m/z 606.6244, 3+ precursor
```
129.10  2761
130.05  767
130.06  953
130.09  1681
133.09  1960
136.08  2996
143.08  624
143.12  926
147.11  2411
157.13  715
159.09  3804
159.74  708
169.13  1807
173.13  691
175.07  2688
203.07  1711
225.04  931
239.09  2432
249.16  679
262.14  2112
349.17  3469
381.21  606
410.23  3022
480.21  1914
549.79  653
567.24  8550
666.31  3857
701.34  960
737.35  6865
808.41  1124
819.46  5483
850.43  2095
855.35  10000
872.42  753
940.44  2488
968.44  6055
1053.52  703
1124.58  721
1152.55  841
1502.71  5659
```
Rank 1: DSITTWEILAVSMSDK with a sodium ion in place of a proton (+21.982 Da); the site is not settled
Estimated confidence: 90%
Could also be: none in contention
Protein's organism: Homo sapiens; Precursor neutral mass: 1816.851 Da
Assigned peaks: 855.35 = b7, 567.24 = y5, 737.35 = y7, 968.44 = b8, 1502.71 = y13, 666.31 = y6, 159.09 = immonium W, 349.17 = y3, 129.10 = y1-H2O, 175.07 = a2, 940.44 = a8, 147.11 = y1, 262.14 = y2, 850.43 = y8, 480.21 = y4, 203.07 = b2, 130.09 = y1-NH3, 808.41 = y14 2+, 701.34 = y12 2+, 1152.55 = b10

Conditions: The biological material was derived from Homo sapiens. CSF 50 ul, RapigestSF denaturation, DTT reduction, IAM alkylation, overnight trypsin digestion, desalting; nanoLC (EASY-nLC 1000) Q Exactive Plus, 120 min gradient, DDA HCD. Experimental condition: material: cerebrospinal fluid. The peptides come from proteins digested with trypsin. Note that fragments of known charge are reported as if singly charged.